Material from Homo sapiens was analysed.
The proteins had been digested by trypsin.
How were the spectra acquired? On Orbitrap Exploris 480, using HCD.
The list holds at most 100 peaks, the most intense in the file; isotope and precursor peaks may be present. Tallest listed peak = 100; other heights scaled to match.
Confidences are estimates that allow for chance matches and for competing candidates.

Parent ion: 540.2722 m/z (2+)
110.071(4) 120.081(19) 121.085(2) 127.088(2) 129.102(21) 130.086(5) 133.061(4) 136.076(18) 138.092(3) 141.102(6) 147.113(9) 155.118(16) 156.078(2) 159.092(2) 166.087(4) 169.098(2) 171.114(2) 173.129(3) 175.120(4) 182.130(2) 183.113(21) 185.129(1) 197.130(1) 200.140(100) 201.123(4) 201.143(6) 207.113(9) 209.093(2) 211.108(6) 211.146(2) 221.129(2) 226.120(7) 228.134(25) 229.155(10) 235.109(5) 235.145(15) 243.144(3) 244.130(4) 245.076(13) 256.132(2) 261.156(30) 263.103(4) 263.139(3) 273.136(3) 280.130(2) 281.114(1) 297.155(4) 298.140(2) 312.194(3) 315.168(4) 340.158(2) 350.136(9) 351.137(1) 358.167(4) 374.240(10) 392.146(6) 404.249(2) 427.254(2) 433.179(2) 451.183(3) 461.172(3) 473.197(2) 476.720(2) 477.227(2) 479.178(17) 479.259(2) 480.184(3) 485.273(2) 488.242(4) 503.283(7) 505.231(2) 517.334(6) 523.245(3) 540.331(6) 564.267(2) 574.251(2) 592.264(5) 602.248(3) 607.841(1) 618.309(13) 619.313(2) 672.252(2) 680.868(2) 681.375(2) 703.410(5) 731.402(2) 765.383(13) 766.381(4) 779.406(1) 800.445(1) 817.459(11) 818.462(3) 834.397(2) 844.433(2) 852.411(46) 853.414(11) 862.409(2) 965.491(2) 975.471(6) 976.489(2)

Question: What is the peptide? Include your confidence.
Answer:
1. NLSFDEINK, very strong, 99%

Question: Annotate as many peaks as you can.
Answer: y1 147.113 | y2 261.156 | y3 374.240 | y4 503.283 | y5 618.309 | y6 765.383 | y7 852.411 | y8 965.491 | b2 228.134 | b3 315.168 | y1-18 129.102 | y1-17 130.086 | y2-18 243.144 | y2-17 244.130 | y4-18 485.273 | y7-18 834.397 | b2-17 211.108 | b3-18 297.155 | b3-17 298.140 | a2 200.140 | internal LS-28 173.129 | internal LS-18 183.113 | internal LS 201.123 | internal SF-28 207.113 | internal SF 235.109 | internal DE 245.076 | internal FD 263.103 | internal SFD 350.136 | internal FDE 392.146 | internal SFDE 479.178 | internal FDEI 505.231 | imm. F 120.081 | imm. F isotope 121.085 | a2 isotope 201.143 | internal SFD isotope 351.137 | internal SFDE isotope 480.184 | y5 isotope 619.313 | y6 isotope 766.381 | y7 isotope 853.414

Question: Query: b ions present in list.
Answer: b2 and b3.